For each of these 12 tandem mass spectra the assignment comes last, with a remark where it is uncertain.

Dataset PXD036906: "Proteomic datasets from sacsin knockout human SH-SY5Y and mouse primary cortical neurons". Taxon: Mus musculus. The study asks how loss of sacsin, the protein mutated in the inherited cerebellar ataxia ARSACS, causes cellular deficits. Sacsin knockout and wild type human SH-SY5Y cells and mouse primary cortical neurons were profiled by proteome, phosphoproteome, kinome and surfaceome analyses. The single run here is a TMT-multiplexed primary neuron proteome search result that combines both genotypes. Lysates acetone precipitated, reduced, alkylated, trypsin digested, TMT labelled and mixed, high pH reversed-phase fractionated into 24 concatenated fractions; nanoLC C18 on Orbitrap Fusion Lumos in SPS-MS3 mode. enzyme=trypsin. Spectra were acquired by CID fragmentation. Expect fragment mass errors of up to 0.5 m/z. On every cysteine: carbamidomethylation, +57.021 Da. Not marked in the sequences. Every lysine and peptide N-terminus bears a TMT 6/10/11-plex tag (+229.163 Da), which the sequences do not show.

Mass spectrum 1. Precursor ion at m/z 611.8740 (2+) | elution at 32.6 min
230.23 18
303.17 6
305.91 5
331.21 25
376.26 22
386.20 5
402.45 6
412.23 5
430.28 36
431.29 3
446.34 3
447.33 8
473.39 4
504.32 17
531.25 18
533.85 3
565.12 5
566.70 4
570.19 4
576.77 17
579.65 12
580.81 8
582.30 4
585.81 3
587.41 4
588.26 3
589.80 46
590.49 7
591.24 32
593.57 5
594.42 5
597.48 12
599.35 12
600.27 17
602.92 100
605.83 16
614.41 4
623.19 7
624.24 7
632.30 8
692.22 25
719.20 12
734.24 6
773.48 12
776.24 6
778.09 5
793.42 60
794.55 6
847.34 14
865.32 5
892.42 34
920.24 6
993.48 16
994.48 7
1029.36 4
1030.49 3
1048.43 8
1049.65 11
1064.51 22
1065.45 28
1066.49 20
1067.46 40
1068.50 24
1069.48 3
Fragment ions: 376.26 y1; 447.33 y2; 504.32 y3; 591.24 y4; 692.22 y5; 793.42 y6; 892.42 y7; 331.21 b1; 430.28 b2; 531.25 b3; 632.30 b4; 847.34 b7; 412.23 b2-H2O; 614.41 b4-H2O; 303.17 a1; 602.92 precursor-H2O++; 431.29 b2 13C; 794.55 y6 13C
Peptide: TVTTSGAK
Match probability: 99%
Alternative assignments: n/a
Modifications: only the fixed ones
Error: +0.0 ppm
Explained intensity: 47%
Source protein: Arf-GAP with GTPase, ANK repeat and PH domain-containing protein 2 (Agap2, Q3UHD9)
Protein's organism: Mus musculus

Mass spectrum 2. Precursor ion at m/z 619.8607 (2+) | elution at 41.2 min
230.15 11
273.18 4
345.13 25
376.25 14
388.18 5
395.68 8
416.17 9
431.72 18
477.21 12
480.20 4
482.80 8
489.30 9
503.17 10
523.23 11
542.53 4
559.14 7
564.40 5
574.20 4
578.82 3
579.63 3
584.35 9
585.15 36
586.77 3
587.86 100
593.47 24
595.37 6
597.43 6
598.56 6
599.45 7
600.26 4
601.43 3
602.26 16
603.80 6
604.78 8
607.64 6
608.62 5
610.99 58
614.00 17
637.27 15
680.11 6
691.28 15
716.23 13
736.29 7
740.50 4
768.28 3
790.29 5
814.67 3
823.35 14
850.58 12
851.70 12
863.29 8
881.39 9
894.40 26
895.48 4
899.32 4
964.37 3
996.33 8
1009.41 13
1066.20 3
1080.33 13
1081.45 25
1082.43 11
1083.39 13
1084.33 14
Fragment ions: 376.25 y1; 523.23 y2; 637.27 y3; 736.29 y4; 823.35 y5; 894.40 y6; 345.13 b1; 416.17 b2; 503.17 b3; 602.26 b4; 716.23 b5; 863.29 b6; 388.18 a2; 574.20 a4; 610.99 precursor-H2O++; 895.48 y6 13C
Peptide: DASVNFK
Match probability: 99%
Alternative assignments: n/a
Modifications: only the fixed ones
Error: -0.3 ppm
Explained intensity: 32%
Source protein: Integrator complex subunit 1 (Ints1, Q6P4S8)
Protein's organism: Mus musculus

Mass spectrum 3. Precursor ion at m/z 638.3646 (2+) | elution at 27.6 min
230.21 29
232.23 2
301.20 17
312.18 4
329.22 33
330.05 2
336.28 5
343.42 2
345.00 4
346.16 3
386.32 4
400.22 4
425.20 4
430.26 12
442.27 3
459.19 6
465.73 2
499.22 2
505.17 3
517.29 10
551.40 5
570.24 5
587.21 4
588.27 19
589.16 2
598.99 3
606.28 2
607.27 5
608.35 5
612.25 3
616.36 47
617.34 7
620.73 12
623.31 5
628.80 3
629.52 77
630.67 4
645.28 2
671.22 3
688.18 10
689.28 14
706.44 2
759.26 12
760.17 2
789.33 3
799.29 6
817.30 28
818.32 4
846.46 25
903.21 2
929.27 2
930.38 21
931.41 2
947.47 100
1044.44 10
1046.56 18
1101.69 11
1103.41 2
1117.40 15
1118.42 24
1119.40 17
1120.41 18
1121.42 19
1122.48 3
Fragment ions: 459.19 y4; 587.21 y5; 688.18 y6; 759.26 y7; 846.46 y8; 947.47 y9; 329.22 b1; 430.26 b2; 517.29 b3; 588.27 b4; 689.28 b5; 817.30 b6; 930.38 b7; 1044.44 b8; 1101.69 b9; 442.27 y4-NH3; 929.27 y9-H2O; 499.22 b3-H2O; 799.29 b6-H2O; 301.20 a1; 629.52 precursor-H2O++; 589.16 b4 13C; 760.17 y7 13C; 818.32 b6 13C; 931.41 b7 13C
Peptide: VTSATQLNGR
Match probability: 99%
Alternative assignments: n/a
Modifications: only the fixed ones
Error: +0.1 ppm
Explained intensity: 59%
Source protein: Protein LSM14 homolog B (Lsm14b, Q8CGC4)
Protein's organism: Mus musculus

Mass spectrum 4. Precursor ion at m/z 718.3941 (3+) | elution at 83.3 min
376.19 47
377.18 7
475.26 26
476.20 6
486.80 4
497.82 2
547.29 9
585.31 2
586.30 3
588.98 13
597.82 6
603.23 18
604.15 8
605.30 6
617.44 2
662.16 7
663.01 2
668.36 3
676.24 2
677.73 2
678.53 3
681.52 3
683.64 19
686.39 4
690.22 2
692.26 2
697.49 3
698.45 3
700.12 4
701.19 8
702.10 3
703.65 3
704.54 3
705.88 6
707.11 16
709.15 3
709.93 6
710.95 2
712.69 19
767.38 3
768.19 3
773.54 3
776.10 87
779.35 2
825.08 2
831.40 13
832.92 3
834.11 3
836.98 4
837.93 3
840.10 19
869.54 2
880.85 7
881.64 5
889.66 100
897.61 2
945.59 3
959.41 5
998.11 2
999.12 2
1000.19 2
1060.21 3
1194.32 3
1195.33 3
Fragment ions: 376.19 y1; 475.26 y2; 603.23 y3; 959.41 y6; 776.10 b11++; 840.10 b12++; 889.66 b13++; 585.31 y3-H2O; 586.30 y3-NH3; 588.98 b8-H2O++; 831.40 b12-H2O++ or b12-NH3++; 712.69 precursor-H2O+++; 377.18 y1 13C; 476.20 y2 13C; 604.15 y3 13C
Peptide: ISEFQCSIENLQVK
Match probability: 90%
Alternative assignments: n/a
Modifications: only the fixed ones
Error: +0.0 ppm
Explained intensity: 65%
Source protein: Guanine nucleotide exchange factor VAV2 (Vav2, Q60992)
Protein's organism: Mus musculus

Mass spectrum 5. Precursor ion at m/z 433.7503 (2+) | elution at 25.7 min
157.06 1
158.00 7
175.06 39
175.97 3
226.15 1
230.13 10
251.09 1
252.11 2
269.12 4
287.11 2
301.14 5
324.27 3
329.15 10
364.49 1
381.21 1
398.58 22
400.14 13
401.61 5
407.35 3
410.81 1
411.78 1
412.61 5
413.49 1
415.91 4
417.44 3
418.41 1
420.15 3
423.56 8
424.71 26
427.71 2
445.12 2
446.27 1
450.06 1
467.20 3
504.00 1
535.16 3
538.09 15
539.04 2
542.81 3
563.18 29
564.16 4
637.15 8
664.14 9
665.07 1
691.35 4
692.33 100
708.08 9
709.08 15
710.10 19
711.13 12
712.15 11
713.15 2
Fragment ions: 230.13 y2; 424.71 precursor-H2O++
Peptide: APAPANP
Match probability: 75%
Alternative assignments: n/a

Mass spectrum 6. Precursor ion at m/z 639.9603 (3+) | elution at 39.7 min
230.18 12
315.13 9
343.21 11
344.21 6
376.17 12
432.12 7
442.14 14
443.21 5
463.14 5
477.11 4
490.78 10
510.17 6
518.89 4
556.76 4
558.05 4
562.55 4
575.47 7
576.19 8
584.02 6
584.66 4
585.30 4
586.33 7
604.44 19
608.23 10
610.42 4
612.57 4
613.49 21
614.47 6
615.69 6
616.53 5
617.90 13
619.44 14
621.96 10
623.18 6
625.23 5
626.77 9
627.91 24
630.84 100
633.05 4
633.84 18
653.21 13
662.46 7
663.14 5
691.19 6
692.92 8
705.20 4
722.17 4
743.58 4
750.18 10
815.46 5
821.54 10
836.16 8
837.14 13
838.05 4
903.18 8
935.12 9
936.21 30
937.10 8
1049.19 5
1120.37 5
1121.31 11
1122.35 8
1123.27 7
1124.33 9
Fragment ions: 576.19 y6; 750.18 y8; 376.17 y8++; 584.66 b8++; 633.84 precursor-H2O+++
Peptide: EQMMNSSMSSGSGSLR
Match probability: 90%
Alternative assignments: n/a
Modifications: only the fixed ones
Error: -0.1 ppm
Explained intensity: 8%
Source protein: Disks large homolog 3 (Dlg3, P70175)
Protein's organism: Mus musculus

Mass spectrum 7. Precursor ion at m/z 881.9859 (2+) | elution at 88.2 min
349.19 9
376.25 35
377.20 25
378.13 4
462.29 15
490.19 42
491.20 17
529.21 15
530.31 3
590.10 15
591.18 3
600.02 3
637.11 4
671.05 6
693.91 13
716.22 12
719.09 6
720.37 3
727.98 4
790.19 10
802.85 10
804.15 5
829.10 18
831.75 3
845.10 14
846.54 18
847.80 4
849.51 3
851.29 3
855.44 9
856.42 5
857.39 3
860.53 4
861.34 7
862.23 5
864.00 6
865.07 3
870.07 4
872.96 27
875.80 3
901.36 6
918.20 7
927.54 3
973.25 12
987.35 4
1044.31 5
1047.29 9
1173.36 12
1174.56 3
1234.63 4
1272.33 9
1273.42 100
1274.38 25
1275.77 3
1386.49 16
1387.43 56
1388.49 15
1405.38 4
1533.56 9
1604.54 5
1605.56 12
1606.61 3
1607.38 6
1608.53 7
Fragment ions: 376.25 y1; 590.10 y3; 719.09 y4; 790.19 y5; 918.20 y6; 1047.29 y7; 1273.42 y9; 637.11 y9++; 1386.49 y10; 693.91 y10++; 490.19 b2; 716.22 b4; 845.10 b5; 973.25 b6; 1044.31 b7; 1173.36 b8; 1272.33 b9; 1387.43 b10; 872.96 precursor-H2O++; 591.18 y3 13C; 1174.56 b8 13C; 1274.38 y9 13C; 1388.49 b10 13C
Peptide: FLPEEQAEVDK
Match probability: 99%
Alternative assignments: n/a
Modifications: only the fixed ones
Error: +1.0 ppm
Explained intensity: 61%
Source protein: MTOR-associated protein MEAK7 (Meak7, Q8K0P3)
Protein's organism: Mus musculus

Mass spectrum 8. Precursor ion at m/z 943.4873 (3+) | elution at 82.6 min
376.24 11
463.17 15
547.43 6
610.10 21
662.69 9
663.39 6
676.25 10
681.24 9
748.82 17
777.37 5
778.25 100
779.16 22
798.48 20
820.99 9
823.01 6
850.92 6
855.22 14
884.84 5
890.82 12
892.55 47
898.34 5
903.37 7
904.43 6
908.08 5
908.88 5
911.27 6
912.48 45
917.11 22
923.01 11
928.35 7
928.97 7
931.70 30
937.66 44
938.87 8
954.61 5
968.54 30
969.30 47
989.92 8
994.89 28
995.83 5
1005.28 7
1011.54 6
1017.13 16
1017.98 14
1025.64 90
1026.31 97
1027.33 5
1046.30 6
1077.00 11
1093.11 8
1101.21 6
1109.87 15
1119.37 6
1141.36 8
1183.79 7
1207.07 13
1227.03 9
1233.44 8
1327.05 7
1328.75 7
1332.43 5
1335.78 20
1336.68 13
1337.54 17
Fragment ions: 376.24 y1; 463.17 y2; 610.10 y3; 681.24 y4; 778.25 y5; 892.55 y6; 1005.28 y7; 1119.37 y8; 1233.44 y9; 1332.43 y10; 1077.00 y17++; 1141.36 y18++; 1207.07 y19++; 676.25 b3; 662.69 b8++; 748.82 b10++; 798.48 b11++; 855.22 b12++; 912.48 b13++; 969.30 b14++; 1026.31 b15++; 1109.87 b17++; 1227.03 b19++; 903.37 b13-H2O++; 1017.13 b15-H2O++; 937.66 precursor-H2O+++; 779.16 y5 13C
Peptide: WMEFDRTETAVNNLNPAFSK
Match probability: 99%
Alternative assignments: n/a
Modifications: only the fixed ones
Error: +1.1 ppm
Explained intensity: 58%
Source protein: Copine-2 (Cpne2, P59108)
Protein's organism: Mus musculus

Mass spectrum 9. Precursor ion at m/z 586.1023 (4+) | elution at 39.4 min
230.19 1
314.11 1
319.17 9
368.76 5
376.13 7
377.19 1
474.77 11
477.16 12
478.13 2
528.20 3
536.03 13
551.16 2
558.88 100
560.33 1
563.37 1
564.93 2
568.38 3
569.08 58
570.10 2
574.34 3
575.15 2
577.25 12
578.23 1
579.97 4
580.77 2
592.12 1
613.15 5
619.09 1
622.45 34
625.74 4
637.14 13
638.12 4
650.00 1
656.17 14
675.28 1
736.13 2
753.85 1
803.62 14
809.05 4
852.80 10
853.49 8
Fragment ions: 376.13 y1; 477.16 y2; 637.14 y3; 319.17 y3++; 368.76 y4++; 803.62 b10++; 536.03 b10+++; 852.80 b11++; 569.08 b11+++; 622.45 b12+++; 656.17 b13+++; 377.19 y1 13C; 478.13 y2 13C; 638.12 y3 13C
Peptide: KRPLETPPEVVCTK
Match probability: 90%
Alternative assignments: n/a
Modifications: only the fixed ones
Error: -0.3 ppm
Explained intensity: 52%
Source protein: RNA-binding protein Nova-2 (Nova2, A0A1W2P872)
Protein's organism: Mus musculus

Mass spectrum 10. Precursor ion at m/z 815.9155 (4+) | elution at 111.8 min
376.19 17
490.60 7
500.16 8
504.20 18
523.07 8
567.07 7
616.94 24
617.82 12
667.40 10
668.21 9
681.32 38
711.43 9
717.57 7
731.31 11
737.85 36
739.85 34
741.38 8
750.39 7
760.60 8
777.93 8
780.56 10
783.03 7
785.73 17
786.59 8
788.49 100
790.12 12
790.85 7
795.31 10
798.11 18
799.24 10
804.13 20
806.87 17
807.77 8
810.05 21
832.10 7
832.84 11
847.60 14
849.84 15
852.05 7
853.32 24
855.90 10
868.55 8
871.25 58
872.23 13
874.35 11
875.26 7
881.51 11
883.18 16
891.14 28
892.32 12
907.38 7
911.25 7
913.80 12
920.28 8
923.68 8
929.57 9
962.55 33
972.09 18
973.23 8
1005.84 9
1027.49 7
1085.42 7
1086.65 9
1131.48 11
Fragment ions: 376.19 y1; 504.20 y2; 711.43 y11++; 739.85 y12++; 790.85 y13++; 1085.42 y18++; 731.31 b5; 920.28 b15++; 1131.48 b19++; 911.25 b15-H2O++
Peptide: VEGDTCSLNEFSITGSTYAPIGEVQK
Match probability: 90%
Alternative assignments: n/a
Modifications: only the fixed ones
Error: +0.1 ppm
Explained intensity: 13%
Source protein: Sarcoplasmic/endoplasmic reticulum calcium ATPase 2 (Atp2a2, O55143)
Protein's organism: Mus musculus

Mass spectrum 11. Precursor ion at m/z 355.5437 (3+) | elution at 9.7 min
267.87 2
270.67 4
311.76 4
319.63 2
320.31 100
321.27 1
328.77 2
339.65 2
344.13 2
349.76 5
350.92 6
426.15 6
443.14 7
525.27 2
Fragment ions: 525.27 y4; 344.13 b1; 443.14 b2; 320.31 b4++
Peptide: NVPVNHR
Match probability: 90%
Alternative assignments: n/a
Modifications: only the fixed ones
Error: +0.3 ppm
Explained intensity: 77%
Source protein: Gamma-tubulin complex component 5 (Tubgcp5, Q8BKN5)
Protein's organism: Mus musculus

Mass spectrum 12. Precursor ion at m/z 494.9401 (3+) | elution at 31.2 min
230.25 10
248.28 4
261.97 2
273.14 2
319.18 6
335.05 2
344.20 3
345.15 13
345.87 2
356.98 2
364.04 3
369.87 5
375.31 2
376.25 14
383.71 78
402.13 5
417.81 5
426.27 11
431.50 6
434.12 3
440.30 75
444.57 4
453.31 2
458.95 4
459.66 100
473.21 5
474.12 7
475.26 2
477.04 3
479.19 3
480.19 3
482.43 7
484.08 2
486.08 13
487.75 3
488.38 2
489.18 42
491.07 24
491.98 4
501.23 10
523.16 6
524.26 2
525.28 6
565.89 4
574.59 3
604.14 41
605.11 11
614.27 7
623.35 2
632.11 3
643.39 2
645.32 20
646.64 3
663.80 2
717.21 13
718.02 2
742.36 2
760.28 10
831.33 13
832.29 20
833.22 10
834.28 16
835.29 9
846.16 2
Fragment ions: 335.05 y2; 434.12 y3; 491.07 y4; 604.14 y5; 717.21 y6; 846.16 y7; 523.16 b3; 383.71 b5++; 440.30 b6++; 525.28 b8++; 489.18 precursor-H2O+++; 491.98 y4 13C; 524.26 b3 13C; 605.11 y5 13C; 718.02 y6 13C
Peptide: VGHNEIIGVCR
Match probability: 99%
Alternative assignments: n/a
Modifications: only the fixed ones
Error: +0.6 ppm
Explained intensity: 45%
Source protein: Synaptotagmin-6 (Syt6, Q9R0N8)
Protein's organism: Mus musculus